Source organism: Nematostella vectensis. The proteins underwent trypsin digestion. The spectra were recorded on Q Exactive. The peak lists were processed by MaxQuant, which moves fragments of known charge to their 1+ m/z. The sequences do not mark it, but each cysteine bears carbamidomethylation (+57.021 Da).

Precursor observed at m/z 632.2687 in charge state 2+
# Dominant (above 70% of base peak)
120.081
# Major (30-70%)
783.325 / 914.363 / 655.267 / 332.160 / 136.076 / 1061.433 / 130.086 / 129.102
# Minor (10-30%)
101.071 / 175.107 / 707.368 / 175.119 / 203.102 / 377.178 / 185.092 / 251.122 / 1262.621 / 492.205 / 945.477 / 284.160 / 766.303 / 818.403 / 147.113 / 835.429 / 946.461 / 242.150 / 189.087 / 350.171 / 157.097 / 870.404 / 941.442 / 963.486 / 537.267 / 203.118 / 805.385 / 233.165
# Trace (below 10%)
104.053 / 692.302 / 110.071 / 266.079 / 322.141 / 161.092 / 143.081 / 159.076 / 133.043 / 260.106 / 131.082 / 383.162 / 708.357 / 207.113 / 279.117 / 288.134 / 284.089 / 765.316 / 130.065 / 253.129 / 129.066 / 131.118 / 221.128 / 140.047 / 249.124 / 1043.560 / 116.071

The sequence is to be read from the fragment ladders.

The precursor is at m/z 632.2687, its charge is 2+, and its neutral mass is 1262.523 Da.

y fragments, read from the C-terminus, starting with one water and one proton (19.018):
y1 175.119: +156.101 = R
y3 377.178: +202.059 = a mass that would fit A + M, or D + S
y4 492.205: +115.027 = D
y5 655.267: +163.062 = Y
y6 783.325: +128.058 = Q
y7 914.363: +131.038 = M
y8 1061.433: +147.070 = F
Intact peptide (MH+) less the final y ion: 202.10 = a mass that would fit A + M, or T + T

b series, read from the N-terminus, beginning at a proton (1.007):
b2 203.102: +202.095 = a mass that would fit A + M, or T + T
b3 350.171: +147.069 = F

What the steps support is [gap 202.095]FMQYD[gap 202.059]R; they leave the rest open.

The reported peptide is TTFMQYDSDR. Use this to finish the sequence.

202.095: TT, 202.095 by calculation
202.059: SD, 202.059 by calculation
Its calculated mass is 1262.524 Da, and the precursor gives 1262.523.

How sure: 99%
Interpreted peaks:
101.071,imm. Q
104.053,imm. M
120.081,imm. F
136.076,imm. Y
175.107,a2
175.119,y1
185.092,b2-H2O
203.102,b2
221.128,internal-TF-CO
249.124,internal-TF
251.122,internal-FM-CO
260.106,internal-MQ
279.117,internal-FM
332.160,b3-H2O
350.171,b3
377.178,y3
383.162,y6-H2O^2
492.205,y4
655.267,y5
765.316,y6-H2O
766.303,y6-NH3
783.325,y6
914.363,y7
1061.433,y8